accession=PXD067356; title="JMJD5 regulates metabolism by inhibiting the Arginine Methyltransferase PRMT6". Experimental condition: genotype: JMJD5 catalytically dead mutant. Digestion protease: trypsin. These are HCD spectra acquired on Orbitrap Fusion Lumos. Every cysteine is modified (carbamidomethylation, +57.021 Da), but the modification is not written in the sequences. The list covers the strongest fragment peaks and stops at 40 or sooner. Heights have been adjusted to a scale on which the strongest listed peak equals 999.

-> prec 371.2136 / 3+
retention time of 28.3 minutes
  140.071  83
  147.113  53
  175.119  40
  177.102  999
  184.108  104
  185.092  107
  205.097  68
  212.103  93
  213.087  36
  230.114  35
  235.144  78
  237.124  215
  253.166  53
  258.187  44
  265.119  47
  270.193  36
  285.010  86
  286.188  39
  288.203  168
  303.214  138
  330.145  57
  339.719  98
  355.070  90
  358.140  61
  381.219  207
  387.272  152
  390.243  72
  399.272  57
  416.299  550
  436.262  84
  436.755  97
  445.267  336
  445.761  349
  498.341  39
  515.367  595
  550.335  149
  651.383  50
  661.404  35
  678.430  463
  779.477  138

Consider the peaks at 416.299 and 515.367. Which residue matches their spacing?
Difference 99.068, in line with valine (V) (residue mass 99.068).

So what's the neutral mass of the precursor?
Applying (m/z − 1.00728) × 3 yields 1110.619 Da.

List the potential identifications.
GFQTYVLRK - near certain, 99%

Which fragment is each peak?
147.113 y1 | 303.214 y2 | 416.299 y3 | 515.367 y4 | 258.187 y4^2 | 678.430 y5 | 339.719 y5^2 | 779.477 y6 | 390.243 y6^2 | 205.097 b2 | 286.188 y2-17 | 399.272 y3-17 | 498.341 y4-17 | 661.404 y5-17 | 445.267 y7-18^2 | 445.761 y7-17^2 | 177.102 a2 | 212.103 internal QT-18 | 230.114 internal QT | 237.124 internal TY-28 | 265.119 internal TY | 270.193 internal LR

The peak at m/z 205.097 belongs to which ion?
Assignment for m/z 205.097: b2, i.e. the first 2 residues (GF), charge 1+.